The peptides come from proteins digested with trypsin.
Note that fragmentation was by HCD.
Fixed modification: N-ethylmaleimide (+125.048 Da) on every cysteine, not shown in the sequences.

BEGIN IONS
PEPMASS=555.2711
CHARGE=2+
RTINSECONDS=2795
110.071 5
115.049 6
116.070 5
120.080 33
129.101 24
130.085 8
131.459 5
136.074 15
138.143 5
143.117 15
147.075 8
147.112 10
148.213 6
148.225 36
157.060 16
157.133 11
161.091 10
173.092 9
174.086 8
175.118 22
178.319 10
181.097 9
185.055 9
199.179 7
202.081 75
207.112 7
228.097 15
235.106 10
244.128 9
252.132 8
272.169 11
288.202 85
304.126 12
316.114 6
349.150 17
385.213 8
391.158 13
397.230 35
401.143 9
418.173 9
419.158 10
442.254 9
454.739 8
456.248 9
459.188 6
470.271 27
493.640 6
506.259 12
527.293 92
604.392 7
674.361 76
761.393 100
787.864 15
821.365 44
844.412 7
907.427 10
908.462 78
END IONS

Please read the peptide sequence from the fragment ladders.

Converting the precursor at m/z 555.2711 (2+) to neutral mass gives 1108.528 Da.

y ladder from the C-terminus, baseline water + proton = 19.018:
y1 175.118: +156.100 = R
y2 272.169: +97.051 = P
y4 470.271: +198.102 = a gap that could be P + T
y5 527.293: +57.022 = G
y6 674.361: +147.068 = F
y7 761.393: +87.032 = S
y8 908.462: +147.069 = F
Last y ion to whole peptide (MH+): 201.07 = a gap that could be N + S

b ions in order from the N-terminus, measured from a proton (1.007):
b2 202.081: +201.074 = a gap that could be N + S
b3 349.150: +147.069 = F

Sequence with mass gaps: [201.074]FSFG[198.102]PR.

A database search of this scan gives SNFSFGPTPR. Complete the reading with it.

201.074: SN, 201.075 by calculation
198.102: PT, 198.100 by calculation
Peptide mass: 1108.530 Da (calculated).

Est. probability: 0.99
Fragment annotation: 120.080 immonium F; 174.086 a2; 175.118 y1; 185.055 b2-NH3; 202.081 b2; 207.112 FS-CO internal; 235.106 FS internal; 272.169 y2; 349.150 b3; 418.173 b4-H2O; 419.158 b4-NH3; 454.739 y8++; 470.271 y4; 527.293 y5; 674.361 y6; 761.393 y7; 908.462 y8